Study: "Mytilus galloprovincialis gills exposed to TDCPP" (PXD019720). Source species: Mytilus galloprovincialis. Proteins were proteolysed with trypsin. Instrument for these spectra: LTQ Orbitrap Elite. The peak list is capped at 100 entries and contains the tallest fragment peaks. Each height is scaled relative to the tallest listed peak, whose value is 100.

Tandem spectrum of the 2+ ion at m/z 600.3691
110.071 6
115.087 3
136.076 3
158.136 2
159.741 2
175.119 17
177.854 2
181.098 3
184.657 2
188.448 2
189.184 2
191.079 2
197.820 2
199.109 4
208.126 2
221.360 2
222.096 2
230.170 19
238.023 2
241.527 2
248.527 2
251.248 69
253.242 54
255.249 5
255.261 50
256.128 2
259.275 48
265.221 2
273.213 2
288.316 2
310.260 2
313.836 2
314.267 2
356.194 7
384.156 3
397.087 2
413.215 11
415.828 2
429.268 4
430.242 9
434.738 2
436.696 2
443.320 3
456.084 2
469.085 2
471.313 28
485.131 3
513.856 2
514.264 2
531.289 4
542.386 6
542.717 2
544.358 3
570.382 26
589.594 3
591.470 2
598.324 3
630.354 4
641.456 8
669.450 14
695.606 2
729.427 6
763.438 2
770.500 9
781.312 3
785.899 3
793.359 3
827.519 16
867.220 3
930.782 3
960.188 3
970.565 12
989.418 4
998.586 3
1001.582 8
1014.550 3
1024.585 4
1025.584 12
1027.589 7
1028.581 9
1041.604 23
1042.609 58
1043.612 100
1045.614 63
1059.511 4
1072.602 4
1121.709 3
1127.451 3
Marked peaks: y1 (175.119) | y4 (430.242) | y5 (531.289) | y6 (630.354) | y7 (729.427) | b2 (471.313) | b3 (570.382) | b4 (669.450) | b5 (770.500) | b6 (827.519) | y3-NH3 (356.194) | y4-NH3 (413.215) | y5-NH3 (514.264) | a2 (443.320) | a3 (542.386) | a4 (641.456) | intact tag (230.170)
Call: (ac)-AK(tmt)VVTGPTR, probability 0.99
Molecular formula: C50[13C]4H95N14[15N]O15
Calculated mass: 1198.7237 Da
Explained intensity: 22%
Protein match: Tektin (MGAL_10B025588, A0A8B6GPN2)
Location: 2-10
Taxon: Mytilus galloprovincialis
Measured neutral mass: 1198.724 Da